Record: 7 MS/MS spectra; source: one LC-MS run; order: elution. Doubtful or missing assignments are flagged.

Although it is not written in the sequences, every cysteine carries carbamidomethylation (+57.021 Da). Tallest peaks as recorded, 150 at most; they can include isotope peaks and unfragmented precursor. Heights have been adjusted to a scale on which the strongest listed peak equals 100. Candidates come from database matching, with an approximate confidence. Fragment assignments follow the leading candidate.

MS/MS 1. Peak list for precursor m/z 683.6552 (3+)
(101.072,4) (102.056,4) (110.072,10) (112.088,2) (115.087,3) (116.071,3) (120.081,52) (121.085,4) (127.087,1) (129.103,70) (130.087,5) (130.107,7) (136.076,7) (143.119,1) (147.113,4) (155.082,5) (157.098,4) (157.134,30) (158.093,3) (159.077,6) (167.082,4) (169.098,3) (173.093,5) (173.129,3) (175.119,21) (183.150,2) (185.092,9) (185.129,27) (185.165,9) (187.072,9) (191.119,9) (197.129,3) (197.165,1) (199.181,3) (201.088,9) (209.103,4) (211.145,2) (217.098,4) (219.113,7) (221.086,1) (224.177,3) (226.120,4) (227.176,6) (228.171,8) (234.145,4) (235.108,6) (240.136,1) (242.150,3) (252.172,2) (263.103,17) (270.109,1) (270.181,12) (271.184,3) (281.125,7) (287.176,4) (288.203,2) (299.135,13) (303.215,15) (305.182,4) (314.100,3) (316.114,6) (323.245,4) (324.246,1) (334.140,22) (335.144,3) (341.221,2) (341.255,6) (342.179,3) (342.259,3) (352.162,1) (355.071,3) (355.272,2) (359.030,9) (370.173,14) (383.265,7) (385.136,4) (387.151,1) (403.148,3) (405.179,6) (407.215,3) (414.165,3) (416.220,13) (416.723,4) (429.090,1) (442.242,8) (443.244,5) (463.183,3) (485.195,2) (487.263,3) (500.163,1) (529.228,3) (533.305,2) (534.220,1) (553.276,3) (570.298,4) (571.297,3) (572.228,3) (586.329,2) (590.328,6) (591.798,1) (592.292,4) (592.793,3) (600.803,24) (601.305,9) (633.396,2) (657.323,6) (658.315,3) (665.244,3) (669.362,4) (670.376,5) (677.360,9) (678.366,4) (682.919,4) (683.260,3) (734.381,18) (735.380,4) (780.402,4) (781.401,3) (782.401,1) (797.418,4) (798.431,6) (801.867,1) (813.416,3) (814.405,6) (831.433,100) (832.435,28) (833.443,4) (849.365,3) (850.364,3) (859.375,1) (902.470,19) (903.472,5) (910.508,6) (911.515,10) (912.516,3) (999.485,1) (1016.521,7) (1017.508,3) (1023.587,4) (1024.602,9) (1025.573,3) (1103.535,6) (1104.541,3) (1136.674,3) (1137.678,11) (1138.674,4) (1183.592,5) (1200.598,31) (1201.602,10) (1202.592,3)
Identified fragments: 831.433 = y(8) | 120.081 = Imm-F | 1200.598 = y(12) | 157.134 = a(2) | 832.435 = y(8) isotope | 185.129 = b(2) | 600.803 = y(12)++ | 334.140 = int(AFD) | 175.119 = y(1) | 902.470 = y(9) | 734.381 = y(7) | 263.103 = int(FD) | 303.215 = y(2) | 370.173 = int(PSNA) | 416.220 = y(8)++ | 299.135 = int(PSN) | 1201.602 = y(12) isotope | 201.088 = int(AE) | 601.305 = y(12)++ isotope | 677.360 = y(6) | 191.119 = int(AF-CO) | 185.092 = int(PS) | 187.072 = int(DA) | 281.125 = int(PSN-H2O) | 1016.521 = y(10) | 219.113 = int(AF) | 590.328 = y(5) | 159.077 = int(GT) | 814.405 = y(8)-NH3 | 316.114 = int(DAE) | 405.179 = int(AFDA) | 235.108 = int(FD-CO) | 173.093 = int(AE-CO) | 903.472 = y(9) isotope | 155.082 = int(PG) | 678.366 = y(6) isotope | 157.098 = int(PS-CO) | 833.443 = y(8) 2nd isotope | 592.292 = y(12)-NH3++ | 102.056 = Imm-E | 121.085 = Imm-F isotope | 735.380 = y(7) isotope | 167.082 = int(PS-H2O) | 226.120 = int(APG) | 416.723 = y(8)++ isotope | 407.215 = y(8)-H2O++ | 849.365 = b(8) | 592.793 = y(12)-NH3++ isotope | 529.228 = int(PGSGTE) | 335.144 = int(AFD) isotope | 813.416 = y(8)-H2O | 463.183 = int(FDAE) | 169.098 = int(AP) | 658.315 = y(13)++ | 403.148 = int(DAES) | 414.165 = int(DPSN) | 158.093 = y(1)-NH3 | 850.364 = b(8) isotope | 533.305 = y(4) | 112.088 = Imm-R-NH3 | 127.087 = int(PG-CO) | 801.867 = y(16)++ | 387.151 = int(SDPS) | 999.485 = y(10)-NH3 | 591.798 = y(12)-H2O++
Putative peptide: IAFDAESDPSNAPGSGTEKR
P(correct): 99%
Not ruled out: none
Neutral mass: 2047.944 Da

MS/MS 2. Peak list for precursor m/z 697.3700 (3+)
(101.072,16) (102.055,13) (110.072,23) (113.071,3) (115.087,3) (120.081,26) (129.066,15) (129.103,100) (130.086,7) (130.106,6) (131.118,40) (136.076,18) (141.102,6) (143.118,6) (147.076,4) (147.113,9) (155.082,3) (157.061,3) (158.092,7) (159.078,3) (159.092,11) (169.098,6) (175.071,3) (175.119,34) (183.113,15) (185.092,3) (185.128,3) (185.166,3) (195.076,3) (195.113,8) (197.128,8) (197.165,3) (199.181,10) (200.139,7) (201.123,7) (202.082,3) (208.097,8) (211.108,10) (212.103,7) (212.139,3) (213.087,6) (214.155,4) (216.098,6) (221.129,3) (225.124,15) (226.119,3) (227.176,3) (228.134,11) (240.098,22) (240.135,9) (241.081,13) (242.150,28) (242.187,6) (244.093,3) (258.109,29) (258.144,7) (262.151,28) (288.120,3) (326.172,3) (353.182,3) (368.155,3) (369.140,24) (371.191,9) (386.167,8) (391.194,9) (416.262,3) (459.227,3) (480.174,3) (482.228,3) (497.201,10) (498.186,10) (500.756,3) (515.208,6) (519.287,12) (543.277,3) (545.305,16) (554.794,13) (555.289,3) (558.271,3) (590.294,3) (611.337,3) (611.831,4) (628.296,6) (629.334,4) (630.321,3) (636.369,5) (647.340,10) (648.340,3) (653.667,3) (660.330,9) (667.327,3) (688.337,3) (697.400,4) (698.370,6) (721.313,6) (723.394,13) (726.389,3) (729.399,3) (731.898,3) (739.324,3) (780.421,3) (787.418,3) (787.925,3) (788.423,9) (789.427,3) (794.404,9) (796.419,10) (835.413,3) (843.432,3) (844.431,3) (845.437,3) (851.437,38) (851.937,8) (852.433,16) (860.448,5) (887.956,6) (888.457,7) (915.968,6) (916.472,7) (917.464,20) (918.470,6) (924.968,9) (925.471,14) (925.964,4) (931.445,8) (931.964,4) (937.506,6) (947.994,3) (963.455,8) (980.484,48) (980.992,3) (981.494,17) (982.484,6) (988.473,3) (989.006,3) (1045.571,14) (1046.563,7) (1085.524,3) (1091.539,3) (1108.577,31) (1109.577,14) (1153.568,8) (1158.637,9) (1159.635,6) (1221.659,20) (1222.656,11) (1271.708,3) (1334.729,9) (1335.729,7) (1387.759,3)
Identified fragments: 980.484 = y(8) | 851.437 = y(7) | 175.119 = y(1) | 1108.577 = y(9) | 242.150 = b(2) | 262.151 = y(2) | 120.081 = Imm-F | 1221.659 = y(10) | 981.494 = y(8) isotope | 101.072 = Imm-Q | 852.433 = y(7) isotope | 225.124 = b(2)-NH3 | 1109.577 = y(9) isotope | 925.471 = y(15)++ isotope | 723.394 = y(12)-NH3++ | 554.794 = y(9)++ | 102.055 = Imm-E | 519.287 = y(4) | 1222.656 = y(10) isotope | 647.340 = y(5) | 796.419 = y(13)++ | 924.968 = y(15)++ | 391.194 = y(3) | 1334.729 = y(11) | 794.404 = y(6) | 371.191 = b(3) | 386.167 = int(QEQ) | 963.455 = y(8)-NH3 | 916.472 = y(15)-H2O++ isotope | 1335.729 = y(11) isotope | 158.092 = y(1)-NH3 | 915.968 = y(15)-H2O++ | 515.208 = int(QEQE) | 628.296 = b(5) | 860.448 = y(14)++ | 214.155 = a(2) | 611.831 = b(10)-NH3++ | 629.334 = y(5)-H2O | 739.324 = b(6)-NH3 | 353.182 = b(3)-H2O | 731.898 = y(12)++ | 368.155 = int(QEQ-H2O) | 482.228 = b(4)-NH3 | 787.925 = y(13)-NH3++ | 1091.539 = y(9)-NH3 | 611.337 = y(10)++ | 989.006 = y(16)++ | 787.418 = y(13)-H2O++ | 648.340 = y(5) isotope | 630.321 = y(5)-NH3
Putative peptide: LQEQEQLLKEGFQKESR
P(correct): 99%
Not ruled out: none
Neutral mass: 2089.088 Da

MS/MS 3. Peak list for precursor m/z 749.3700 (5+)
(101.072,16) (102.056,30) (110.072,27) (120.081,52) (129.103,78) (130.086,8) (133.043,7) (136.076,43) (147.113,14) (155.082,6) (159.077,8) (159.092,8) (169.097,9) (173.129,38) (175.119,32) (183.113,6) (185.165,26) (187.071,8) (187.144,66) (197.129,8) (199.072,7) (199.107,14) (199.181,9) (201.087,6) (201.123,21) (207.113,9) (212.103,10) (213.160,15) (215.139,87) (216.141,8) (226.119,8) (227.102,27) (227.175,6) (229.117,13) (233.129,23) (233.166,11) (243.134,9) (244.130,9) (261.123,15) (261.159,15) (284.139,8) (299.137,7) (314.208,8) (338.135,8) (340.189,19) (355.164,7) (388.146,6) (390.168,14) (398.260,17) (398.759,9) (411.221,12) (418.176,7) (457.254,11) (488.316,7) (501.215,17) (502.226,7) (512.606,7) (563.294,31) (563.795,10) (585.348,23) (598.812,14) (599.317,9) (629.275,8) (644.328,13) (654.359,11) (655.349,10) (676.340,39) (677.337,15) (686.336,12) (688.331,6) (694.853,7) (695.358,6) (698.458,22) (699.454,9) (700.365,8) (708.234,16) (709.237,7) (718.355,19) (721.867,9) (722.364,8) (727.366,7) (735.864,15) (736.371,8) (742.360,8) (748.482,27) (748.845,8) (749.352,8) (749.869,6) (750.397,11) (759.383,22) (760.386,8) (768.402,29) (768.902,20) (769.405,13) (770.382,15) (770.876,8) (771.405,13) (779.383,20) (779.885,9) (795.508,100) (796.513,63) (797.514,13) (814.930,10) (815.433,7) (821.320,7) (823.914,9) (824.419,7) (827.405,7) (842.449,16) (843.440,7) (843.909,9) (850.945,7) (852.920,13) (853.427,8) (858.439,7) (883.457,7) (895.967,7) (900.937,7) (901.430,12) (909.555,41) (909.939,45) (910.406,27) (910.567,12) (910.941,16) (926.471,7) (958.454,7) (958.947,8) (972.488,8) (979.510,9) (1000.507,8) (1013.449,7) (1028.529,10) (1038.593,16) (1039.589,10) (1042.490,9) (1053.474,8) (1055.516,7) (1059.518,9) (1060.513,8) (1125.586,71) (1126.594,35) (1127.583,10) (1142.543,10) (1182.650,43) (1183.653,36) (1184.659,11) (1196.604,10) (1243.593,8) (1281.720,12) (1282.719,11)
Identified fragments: 1125.586 = y(10) | 120.081 = Imm-F | 909.939 = b(17)++ | 136.076 = Imm-Y | 1126.594 = y(10) isotope | 175.119 = y(1) | 563.294 = y(10)++ | 102.056 = Imm-E | 768.402 = y(14)++ | 585.348 = y(5) | 779.383 = b(15)++ | 768.902 = y(14)++ isotope | 340.189 = int(PEL) | 101.072 = Imm-Q | 842.449 = y(8) | 770.382 = b(8) | 735.864 = b(14)++ | 390.168 = int(PYE) | 199.107 = b(2)-NH3 | 598.812 = y(11)++ | 852.920 = b(16)++ | 769.405 = y(14)++ 2nd isotope | 771.405 = y(7) | 686.336 = b(13)++ | 901.430 = b(17)-NH3++ | 411.221 = int(PELA) | 457.254 = y(4) | 1196.604 = y(11) | 655.349 = y(12)++ | 563.795 = y(10)++ isotope | 1028.529 = y(9) | 843.909 = b(16)-H2O++ | 599.317 = y(11)++ isotope | 823.914 = y(15)-H2O++ | 779.885 = b(15)++ isotope | 159.092 = Imm-W | 853.427 = b(16)++ isotope | 700.365 = y(6) | 736.371 = b(14)++ isotope | 900.937 = b(17)-H2O++ | 727.366 = b(14)-NH3++ | 926.471 = b(9) | 512.606 = y(14)+++ | 824.419 = y(15)-H2O++ isotope
Putative peptide: KSSPAQGNRQESTVSFNPYEPELAPWAADKGPQR
P(correct): 99%
Not ruled out: none
Neutral mass: 3741.814 Da

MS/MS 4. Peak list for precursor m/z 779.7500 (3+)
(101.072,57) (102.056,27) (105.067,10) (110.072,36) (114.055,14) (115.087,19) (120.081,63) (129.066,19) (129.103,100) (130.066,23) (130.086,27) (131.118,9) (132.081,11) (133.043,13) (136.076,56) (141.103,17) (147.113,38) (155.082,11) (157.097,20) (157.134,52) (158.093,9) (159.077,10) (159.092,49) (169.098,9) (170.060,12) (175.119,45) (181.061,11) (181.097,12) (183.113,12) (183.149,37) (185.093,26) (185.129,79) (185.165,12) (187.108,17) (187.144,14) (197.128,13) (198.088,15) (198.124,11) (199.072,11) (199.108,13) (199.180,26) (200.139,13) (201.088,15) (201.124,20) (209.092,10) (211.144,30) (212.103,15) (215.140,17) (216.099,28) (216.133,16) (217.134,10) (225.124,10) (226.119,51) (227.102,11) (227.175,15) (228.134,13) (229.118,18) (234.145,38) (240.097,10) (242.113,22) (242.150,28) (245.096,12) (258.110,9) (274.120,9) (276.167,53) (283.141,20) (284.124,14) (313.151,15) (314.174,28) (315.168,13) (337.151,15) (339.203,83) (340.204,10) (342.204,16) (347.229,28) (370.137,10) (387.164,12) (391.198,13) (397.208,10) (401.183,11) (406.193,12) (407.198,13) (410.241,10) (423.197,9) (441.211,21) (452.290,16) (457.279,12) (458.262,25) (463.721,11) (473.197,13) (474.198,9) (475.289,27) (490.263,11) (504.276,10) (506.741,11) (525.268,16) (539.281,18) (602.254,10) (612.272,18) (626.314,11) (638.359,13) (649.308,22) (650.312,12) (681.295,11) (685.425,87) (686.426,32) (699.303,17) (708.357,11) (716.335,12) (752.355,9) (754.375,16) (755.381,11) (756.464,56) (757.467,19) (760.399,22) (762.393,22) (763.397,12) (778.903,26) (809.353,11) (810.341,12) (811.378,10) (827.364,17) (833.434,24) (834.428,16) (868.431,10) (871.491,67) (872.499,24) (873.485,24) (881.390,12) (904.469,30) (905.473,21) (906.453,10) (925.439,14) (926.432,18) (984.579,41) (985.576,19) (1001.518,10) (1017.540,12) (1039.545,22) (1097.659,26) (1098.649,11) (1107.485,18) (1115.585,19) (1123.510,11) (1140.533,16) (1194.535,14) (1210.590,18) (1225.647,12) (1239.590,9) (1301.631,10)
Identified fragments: 129.103 = y(1)-H2O | 685.425 = y(6) | 339.203 = int(PIQ) | 185.129 = b(2) | 871.491 = y(8) | 101.072 = Imm-Q | 756.464 = y(7) | 157.134 = a(2) | 984.579 = y(9) | 234.145 = y(2) | 147.113 = y(1) | 686.426 = y(6) isotope | 314.174 = b(3) | 347.229 = y(3) | 475.289 = y(4) | 102.056 = Imm-E | 130.086 = y(1)-NH3 | 1097.659 = y(10) | 458.262 = y(4)-NH3 | 872.499 = y(8) isotope | 441.211 = int(PQSQ) | 757.467 = y(7) isotope | 985.576 = y(9) isotope | 612.272 = int(PQSQGN) | 539.281 = b(5) | 1140.533 = b(11) | 754.375 = b(7) | 342.204 = int(LLD) | 216.133 = y(2)-H2O | 452.290 = int(PIQL) | 313.151 = int(PQS) | 925.439 = b(9) | 284.124 = int(DAP) | 315.168 = int(SQV) | 387.164 = int(SQGN) | 457.279 = y(4)-H2O | 626.314 = b(6) | 755.381 = b(7) isotope | 1123.510 = b(11)-NH3 | 340.204 = int(PIQ) isotope | 397.208 = int(LDAP) | 410.241 = int(APIQ) | 1239.590 = b(12)
Putative peptide: LAEPQSQGNSQVLLDAPIQLSK picked at isotope +1
P(correct): 70%
Not ruled out: LAEPQSQGNSQ[+0.9840]VLLDAPIQLSK 20%; anything else 10%
Neutral mass: 2336.228 Da (M+1 peak)

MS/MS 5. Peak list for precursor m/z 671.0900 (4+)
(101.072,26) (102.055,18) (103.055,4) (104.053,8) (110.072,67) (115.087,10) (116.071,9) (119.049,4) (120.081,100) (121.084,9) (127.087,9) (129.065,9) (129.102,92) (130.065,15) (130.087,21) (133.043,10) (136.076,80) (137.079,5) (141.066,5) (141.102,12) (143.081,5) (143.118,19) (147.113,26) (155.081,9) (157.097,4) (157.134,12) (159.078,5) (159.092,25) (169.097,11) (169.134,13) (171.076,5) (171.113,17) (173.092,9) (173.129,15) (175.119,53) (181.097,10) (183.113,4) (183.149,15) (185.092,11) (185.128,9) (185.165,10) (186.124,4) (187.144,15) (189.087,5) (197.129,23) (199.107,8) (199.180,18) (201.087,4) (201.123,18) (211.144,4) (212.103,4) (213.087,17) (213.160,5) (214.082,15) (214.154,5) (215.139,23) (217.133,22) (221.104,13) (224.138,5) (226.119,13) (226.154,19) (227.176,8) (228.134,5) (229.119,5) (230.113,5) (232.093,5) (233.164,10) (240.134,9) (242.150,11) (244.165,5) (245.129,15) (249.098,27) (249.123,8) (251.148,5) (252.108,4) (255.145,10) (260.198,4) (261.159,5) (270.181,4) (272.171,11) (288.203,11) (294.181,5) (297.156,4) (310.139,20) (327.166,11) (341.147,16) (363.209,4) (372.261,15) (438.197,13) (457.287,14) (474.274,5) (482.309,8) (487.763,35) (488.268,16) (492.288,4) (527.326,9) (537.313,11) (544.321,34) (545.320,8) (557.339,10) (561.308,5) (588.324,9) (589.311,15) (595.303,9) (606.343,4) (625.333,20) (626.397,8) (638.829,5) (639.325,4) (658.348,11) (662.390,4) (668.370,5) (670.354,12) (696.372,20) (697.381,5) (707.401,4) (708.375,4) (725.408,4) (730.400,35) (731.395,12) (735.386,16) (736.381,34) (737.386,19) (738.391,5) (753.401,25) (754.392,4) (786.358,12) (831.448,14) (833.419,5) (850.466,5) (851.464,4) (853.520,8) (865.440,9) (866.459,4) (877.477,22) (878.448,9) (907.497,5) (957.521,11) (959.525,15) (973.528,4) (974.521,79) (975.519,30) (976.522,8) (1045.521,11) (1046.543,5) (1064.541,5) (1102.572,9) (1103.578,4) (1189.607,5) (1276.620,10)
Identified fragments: 120.081 = Imm-F | 974.521 = y(8) | 110.072 = Imm-H | 175.119 = y(1) | 487.763 = y(8)++ | 730.400 = y(6) | 736.381 = b(6)-NH3 | 544.321 = y(5) | 975.519 = y(8) isotope | 101.072 = a(1) | 159.092 = Imm-W | 753.401 = b(6) | 877.477 = y(7) | 310.139 = int(PPD) | 737.386 = b(6)-NH3 isotope | 735.386 = b(6)-H2O | 488.268 = y(8)++ isotope | 589.311 = b(5)-NH3 | 214.082 = int(SSG-H2O) | 457.287 = y(4) | 226.119 = int(GAP) | 242.150 = b(2) | 1045.521 = b(9)-NH3 | 121.084 = Imm-F isotope | 595.303 = y(11)++ | 588.324 = b(5)-H2O | 1102.572 = y(10) | 545.320 = y(5) isotope | 976.522 = y(8) 2nd isotope | 232.093 = int(SSG) | 1189.607 = y(11) | 224.138 = b(2)-H2O | 638.829 = y(12)++ | 833.419 = b(7)-NH3 | 738.391 = b(6)-NH3 2nd isotope | 214.154 = a(2) | 850.466 = b(7) | 474.274 = b(4)-H2O | 725.408 = a(6) | 606.343 = b(5) | 492.288 = b(4) | 639.325 = y(12)++ isotope | 851.464 = b(7) isotope | 1103.578 = y(10) isotope
Putative peptide: QLLHNFPPDQ[+0.9840]LTSSGAPFWSGPKR
P(correct): 70%
Not ruled out: QLLHNFPPDQLTSSGAPFWSGPKR picked at isotope +1 20%
Neutral mass: 2680.331 Da

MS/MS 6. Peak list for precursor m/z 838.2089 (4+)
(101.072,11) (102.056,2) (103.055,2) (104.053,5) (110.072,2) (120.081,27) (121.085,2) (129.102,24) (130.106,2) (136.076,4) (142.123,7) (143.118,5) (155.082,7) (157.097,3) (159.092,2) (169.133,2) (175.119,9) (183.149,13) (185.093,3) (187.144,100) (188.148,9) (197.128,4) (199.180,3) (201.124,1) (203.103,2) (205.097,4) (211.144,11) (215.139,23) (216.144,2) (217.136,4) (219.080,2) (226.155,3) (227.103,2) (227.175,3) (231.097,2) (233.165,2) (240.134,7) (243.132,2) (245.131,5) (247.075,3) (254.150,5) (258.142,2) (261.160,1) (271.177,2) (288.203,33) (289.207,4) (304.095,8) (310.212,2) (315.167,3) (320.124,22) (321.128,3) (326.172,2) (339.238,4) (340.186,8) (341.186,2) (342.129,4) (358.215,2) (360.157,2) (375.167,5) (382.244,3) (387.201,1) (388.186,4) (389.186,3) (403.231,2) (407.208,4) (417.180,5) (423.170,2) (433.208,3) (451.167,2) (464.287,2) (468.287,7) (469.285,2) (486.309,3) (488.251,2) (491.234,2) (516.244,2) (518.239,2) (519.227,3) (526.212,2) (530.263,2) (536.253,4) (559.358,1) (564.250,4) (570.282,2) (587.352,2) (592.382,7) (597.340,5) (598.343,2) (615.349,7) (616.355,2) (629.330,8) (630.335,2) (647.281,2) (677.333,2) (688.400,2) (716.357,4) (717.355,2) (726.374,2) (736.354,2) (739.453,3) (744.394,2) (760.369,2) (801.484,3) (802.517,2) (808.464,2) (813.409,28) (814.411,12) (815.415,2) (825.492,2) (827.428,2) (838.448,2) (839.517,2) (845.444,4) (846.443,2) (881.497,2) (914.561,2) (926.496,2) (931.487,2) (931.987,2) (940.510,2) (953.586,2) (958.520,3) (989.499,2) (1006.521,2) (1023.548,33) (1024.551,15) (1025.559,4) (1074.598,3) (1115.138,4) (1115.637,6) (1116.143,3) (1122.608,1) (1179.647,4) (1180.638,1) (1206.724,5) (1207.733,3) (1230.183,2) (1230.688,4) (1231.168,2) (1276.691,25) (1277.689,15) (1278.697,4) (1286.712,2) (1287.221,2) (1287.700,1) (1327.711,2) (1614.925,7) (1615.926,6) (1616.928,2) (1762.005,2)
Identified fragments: 187.144 = a(2) | 1023.548 = y(9) | 288.203 = y(2) | 813.409 = y(7) | 120.081 = Imm-F | 1276.691 = y(12) | 129.102 = int(GV-CO) | 215.139 = b(2) | 320.124 = int(FGD) | 1024.551 = y(9) isotope | 1277.689 = y(12) isotope | 183.149 = int(PL-CO) | 814.411 = y(7) isotope | 211.144 = int(PL) | 188.148 = a(2) isotope | 175.119 = y(1) | 629.330 = y(5) | 340.186 = int(EPL) | 304.095 = int(GDM) | 1614.925 = y(15) | 615.349 = int(PLEKF) | 592.382 = int(PLKPGV) | 155.082 = int(PG) | 1115.637 = y(20)++ isotope | 1615.926 = y(15) isotope | 245.131 = int(ML) | 254.150 = int(PGV) | 104.053 = Imm-M | 417.180 = int(GDML) | 339.238 = int(PLK) | 716.357 = y(6) | 1115.138 = y(20)++ | 1278.697 = y(12) 2nd isotope | 289.207 = y(2) isotope | 407.208 = y(7)++ | 217.136 = int(ML-CO) | 1179.647 = y(11) | 1230.688 = y(22)++ isotope | 342.129 = int(PED) | 197.128 = b(2)-H2O | 205.097 = int(FG) | 1025.559 = y(9) 2nd isotope | 321.128 = int(FGD) isotope | 199.180 = int(LL-CO) | 1116.143 = y(20)++ 2nd isotope | 227.175 = int(LL) | 247.075 = int(DM) | 486.309 = int(KFPL) | 157.097 = int(GV) | 185.093 = int(PS) | 382.244 = int(KPGV) | 315.167 = y(5)++ | 433.208 = int(IFGD) | 226.155 = int(KP) | 616.355 = int(PLEKF) isotope | 1616.928 = y(15) 2nd isotope | 403.231 = y(3) | 360.157 = int(DML) | 630.335 = y(5) isotope | 358.215 = int(MLL) | 233.165 = int(IF-CO) | 815.415 = y(7) 2nd isotope | 451.167 = int(FGDM) | 647.281 = b(6)-H2O | 1230.183 = y(22)++ | 526.212 = int(PSPED) | 243.132 = int(LE) | 231.097 = int(TE) | 926.496 = y(8) | 1762.005 = y(16) | 341.186 = int(EPL) isotope | 216.144 = b(2) isotope | 102.056 = Imm-E | 121.085 = Imm-F isotope | 760.369 = b(7)-H2O | 310.212 = int(VPL) | 219.080 = int(DM-CO) | 271.177 = y(2)-NH3 | 227.103 = int(EP) | 516.244 = b(5)-H2O | 717.355 = y(6) isotope | 1006.521 = y(9)-NH3 | 203.103 = int(TE-CO) | 130.106 = int(GV-CO) isotope | 464.287 = int(PGVPL) | 881.497 = y(16)++ | 1122.608 = y(10) | 261.160 = int(IF)
Putative peptide: TIFGDMLLTEPLEKFPLKPGVPLPSPEDLR
P(correct): 99%
Not ruled out: none
Neutral mass: 3348.806 Da

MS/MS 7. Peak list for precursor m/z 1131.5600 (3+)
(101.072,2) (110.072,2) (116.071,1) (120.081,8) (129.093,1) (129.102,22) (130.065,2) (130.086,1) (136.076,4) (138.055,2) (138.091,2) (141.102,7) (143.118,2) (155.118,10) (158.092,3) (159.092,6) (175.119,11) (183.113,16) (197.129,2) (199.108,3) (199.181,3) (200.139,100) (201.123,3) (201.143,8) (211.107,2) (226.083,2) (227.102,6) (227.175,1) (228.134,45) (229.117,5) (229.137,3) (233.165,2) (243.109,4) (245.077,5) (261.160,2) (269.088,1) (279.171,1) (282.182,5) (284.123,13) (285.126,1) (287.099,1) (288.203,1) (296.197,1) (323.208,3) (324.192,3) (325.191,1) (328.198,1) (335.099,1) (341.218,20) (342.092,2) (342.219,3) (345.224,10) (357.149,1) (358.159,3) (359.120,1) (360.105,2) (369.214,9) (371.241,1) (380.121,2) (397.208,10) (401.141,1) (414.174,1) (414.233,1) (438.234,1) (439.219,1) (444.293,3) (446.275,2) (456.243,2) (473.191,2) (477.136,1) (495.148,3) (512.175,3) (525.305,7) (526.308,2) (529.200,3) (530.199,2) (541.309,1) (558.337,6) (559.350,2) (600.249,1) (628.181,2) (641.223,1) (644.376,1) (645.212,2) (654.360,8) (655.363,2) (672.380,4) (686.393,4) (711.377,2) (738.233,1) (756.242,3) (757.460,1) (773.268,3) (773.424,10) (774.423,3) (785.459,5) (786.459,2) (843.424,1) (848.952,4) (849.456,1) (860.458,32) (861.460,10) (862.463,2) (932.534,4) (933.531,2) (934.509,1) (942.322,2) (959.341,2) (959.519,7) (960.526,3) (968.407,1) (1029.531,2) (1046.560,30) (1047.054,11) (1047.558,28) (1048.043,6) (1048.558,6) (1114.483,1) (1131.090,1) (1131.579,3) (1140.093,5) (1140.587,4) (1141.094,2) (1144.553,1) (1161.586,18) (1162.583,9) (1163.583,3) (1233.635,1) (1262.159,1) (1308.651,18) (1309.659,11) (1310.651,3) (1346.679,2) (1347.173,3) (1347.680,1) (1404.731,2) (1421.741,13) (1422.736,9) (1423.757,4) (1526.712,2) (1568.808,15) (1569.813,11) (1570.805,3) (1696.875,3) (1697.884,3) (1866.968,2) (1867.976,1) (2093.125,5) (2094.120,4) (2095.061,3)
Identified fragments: 200.139 = a(2) | 228.134 = b(2) | 860.458 = y(8) | 1046.560 = y(10) | 1047.558 = y(10) isotope | 341.218 = b(3) | 1308.651 = y(12) | 1161.586 = y(11) | 1568.808 = y(14) | 284.123 = int(PEG) | 1421.741 = y(13) | 175.119 = y(1) | 1569.813 = y(14) isotope | 1309.659 = y(12) isotope | 397.208 = int(PEGL) | 773.424 = y(7) | 861.460 = y(8) isotope | 345.224 = y(3) | 1422.736 = y(13) isotope | 1162.583 = y(11) isotope | 120.081 = Imm-F | 201.143 = a(2) isotope | 525.305 = int(PEGLK) | 959.519 = y(9) | 227.102 = int(PE) | 1048.558 = y(10) 2nd isotope | 558.337 = y(5) | 159.092 = Imm-W | 229.117 = int(ID) | 245.077 = int(DE) | 1140.093 = y(20)++ | 848.952 = y(15)++ | 1140.587 = y(20)++ isotope | 243.109 = int(NQ) | 686.393 = y(6) | 1310.651 = y(12) 2nd isotope | 323.208 = b(3)-H2O | 324.192 = b(3)-NH3 | 774.423 = y(7) isotope | 229.137 = b(2) isotope | 1347.173 = y(24)++ isotope | 199.181 = int(LI-CO) | 201.123 = int(ID-CO) | 960.526 = y(9) isotope | 1570.805 = y(14) 2nd isotope | 199.108 = int(PE-CO) | 1163.583 = y(11) 2nd isotope | 158.092 = y(1)-NH3 | 358.159 = int(IDE) | 342.219 = b(3) isotope | 444.293 = y(4) | 456.243 = b(4) | 711.377 = y(13)++ | 1029.531 = y(10)-NH3 | 101.072 = Imm-Q | 360.105 = int(DED) | 473.191 = int(IDED) | 526.308 = int(PEGLK) isotope | 446.275 = int(GLKF) | 1141.094 = y(20)++ 2nd isotope | 211.107 = b(2)-NH3 | 233.165 = int(FL-CO) | 342.092 = int(DED-H2O) | 1346.679 = y(24)++ | 261.160 = int(FL) | 862.463 = y(8) 2nd isotope | 849.456 = y(15)++ isotope | 1144.553 = y(11)-NH3 | 414.174 = int(GNNQ) | 439.219 = b(4)-NH3 | 843.424 = y(8)-NH3 | 541.309 = y(5)-NH3 | 288.203 = y(2) | 227.175 = int(LI) | 357.149 = int(NNQ) | 1347.680 = y(24)++ 2nd isotope | 401.141 = int(DGNN) | 287.099 = int(DGN) | 285.126 = int(PEG) isotope | 328.198 = y(3)-NH3 | 438.234 = b(4)-H2O
Putative peptide: NLIDEDGNNQWPEGLKFLFDSVSSQNVGLR picked at isotope +1
P(correct): 90%
Not ruled out: none
Neutral mass: 3391.658 Da (M+1 peak)

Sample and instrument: Species: Homo sapiens. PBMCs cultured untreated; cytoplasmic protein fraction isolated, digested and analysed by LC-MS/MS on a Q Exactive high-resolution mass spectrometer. Sample conditions: material: peripheral blood mononuclear cells; treatment: untreated control; extract: cytoplasmic proteins; method: LC-MS/MS, Q Exactive. The protease here was trypsin. The fragments were produced by HCD.